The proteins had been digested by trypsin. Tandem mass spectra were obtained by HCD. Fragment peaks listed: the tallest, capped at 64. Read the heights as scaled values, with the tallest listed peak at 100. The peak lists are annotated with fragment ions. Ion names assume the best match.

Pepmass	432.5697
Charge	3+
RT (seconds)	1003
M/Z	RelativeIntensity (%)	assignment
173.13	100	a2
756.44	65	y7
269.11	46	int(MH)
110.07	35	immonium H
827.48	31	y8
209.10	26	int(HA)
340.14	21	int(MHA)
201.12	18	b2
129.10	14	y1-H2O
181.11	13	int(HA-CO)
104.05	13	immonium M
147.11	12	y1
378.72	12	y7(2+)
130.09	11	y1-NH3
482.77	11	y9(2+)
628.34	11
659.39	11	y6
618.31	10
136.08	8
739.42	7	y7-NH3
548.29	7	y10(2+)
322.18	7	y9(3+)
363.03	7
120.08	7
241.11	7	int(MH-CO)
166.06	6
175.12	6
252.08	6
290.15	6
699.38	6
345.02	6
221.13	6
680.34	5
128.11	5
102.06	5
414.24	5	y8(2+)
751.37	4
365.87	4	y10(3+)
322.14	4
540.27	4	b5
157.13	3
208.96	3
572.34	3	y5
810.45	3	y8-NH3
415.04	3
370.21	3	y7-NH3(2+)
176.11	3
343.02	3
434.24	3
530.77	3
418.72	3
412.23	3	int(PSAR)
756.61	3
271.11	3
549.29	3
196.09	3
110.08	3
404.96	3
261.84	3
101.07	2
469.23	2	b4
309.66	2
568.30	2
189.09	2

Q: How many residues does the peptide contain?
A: Residues: 12.

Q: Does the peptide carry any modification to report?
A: No modifications to list.

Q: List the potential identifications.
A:
1. SIMHAPSARPTK (confidence 99%)